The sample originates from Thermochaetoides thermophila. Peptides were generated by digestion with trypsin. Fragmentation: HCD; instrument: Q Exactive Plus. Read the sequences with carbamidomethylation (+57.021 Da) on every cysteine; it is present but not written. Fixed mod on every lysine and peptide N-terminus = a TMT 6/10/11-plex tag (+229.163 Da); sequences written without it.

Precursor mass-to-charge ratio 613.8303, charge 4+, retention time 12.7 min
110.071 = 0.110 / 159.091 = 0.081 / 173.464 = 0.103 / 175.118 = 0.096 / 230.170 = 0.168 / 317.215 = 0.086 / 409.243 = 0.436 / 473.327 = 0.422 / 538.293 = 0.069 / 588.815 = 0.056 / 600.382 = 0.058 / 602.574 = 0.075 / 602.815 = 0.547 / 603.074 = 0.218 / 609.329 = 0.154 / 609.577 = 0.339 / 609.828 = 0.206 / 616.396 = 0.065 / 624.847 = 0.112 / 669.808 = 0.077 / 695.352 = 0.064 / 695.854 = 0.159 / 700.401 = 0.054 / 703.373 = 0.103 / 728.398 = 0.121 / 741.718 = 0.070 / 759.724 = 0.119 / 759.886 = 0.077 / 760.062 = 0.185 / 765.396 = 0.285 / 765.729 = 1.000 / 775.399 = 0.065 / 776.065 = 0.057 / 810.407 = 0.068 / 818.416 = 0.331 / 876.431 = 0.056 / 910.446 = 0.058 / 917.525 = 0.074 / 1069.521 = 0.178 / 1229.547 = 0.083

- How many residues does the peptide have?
  A total of 15 residues.

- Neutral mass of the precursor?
  2451.292 Da, calculated as (m/z − 1.00728) × 4.

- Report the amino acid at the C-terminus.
  Arginine (R)

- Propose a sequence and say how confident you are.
  DKDSGNEWQTAETKR [almost certain]

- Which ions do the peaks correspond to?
  b_7^2 at 602.815, b_3^2 at 409.243, p-NH3^4 at 609.577, y_12^2 at 818.416, p-NH3^4+i at 609.828, b_14^3 at 760.062, cleaved tag at 230.170, b_8^2 at 695.854, p-H2O^4 at 609.329, y_8^2 at 624.847, y_14^3 at 703.373, y_1 at 175.118, y_3^2 at 317.215, imm(W) at 159.091, b_9^2 at 759.886, y_6-NH3 at 917.525, b_6^2 at 538.293, b_10^2 at 810.407, y_3-NH3 at 616.396, b_12^2 at 910.446

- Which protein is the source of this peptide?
  Uncharacterized protein (CTHT_0025970, G0S697, Chaetomium thermophilum), residues 371 to 385.